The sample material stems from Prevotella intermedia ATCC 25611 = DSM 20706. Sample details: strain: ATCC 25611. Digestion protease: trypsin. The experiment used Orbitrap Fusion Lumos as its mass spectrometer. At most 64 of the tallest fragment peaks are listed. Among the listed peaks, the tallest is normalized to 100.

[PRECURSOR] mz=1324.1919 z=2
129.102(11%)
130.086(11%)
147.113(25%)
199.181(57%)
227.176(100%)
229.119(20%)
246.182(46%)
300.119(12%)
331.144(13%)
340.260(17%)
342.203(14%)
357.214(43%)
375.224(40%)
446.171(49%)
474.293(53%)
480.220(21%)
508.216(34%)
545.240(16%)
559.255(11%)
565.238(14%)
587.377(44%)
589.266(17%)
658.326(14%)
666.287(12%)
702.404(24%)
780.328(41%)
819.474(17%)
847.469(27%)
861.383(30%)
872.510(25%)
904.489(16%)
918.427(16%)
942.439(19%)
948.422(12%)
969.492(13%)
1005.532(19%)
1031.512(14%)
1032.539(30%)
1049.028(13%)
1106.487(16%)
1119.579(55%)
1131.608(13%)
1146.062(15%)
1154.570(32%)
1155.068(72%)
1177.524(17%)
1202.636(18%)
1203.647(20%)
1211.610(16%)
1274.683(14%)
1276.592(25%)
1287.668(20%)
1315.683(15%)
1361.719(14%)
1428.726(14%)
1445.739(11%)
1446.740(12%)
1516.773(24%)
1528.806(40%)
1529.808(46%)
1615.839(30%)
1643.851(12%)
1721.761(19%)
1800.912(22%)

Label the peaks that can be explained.
y1	147.113
y2	246.182
y3	375.224
y4	474.293
y5	587.377
y6	702.404
y8	872.510
y9	1032.539
y10	1131.608
y11	1202.636
y15	1528.806
y18	1800.912
y19 2+	969.492
y23 2+	1154.570
b2	227.176
b3	340.260
b8	847.469
b9	904.489
b10	1005.532
b11	1119.579
b13	1287.668
b15	1445.739
b16	1516.773
b17	1615.839
y1-H2O	129.102
y1-NH3	130.086
y3-H2O	357.214
y23-NH3 2+	1146.062
a2	199.181
a8	819.474
p-NH3 2+	1315.683
LD internal	229.119
PDS internal	300.119
AVC[Carbamidomethyl] internal	331.144
LDI internal	342.203
C[Carbamidomethyl]GLD internal	446.171
PDSAH internal	508.216
PDSAHG internal	565.238
y23 2+ isotope	1155.068
y11 isotope	1203.647
b15 isotope	1446.740
y15 isotope	1529.808

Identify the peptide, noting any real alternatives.
1. IIIPDSAHGTNPASAAVC[Carbamidomethyl]GLDIVEVK, secure, 99%

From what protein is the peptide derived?
Probable glycine dehydrogenase (decarboxylating) subunit 2 (gcvPB, A0A0S3UHW8), residues 163 to 188.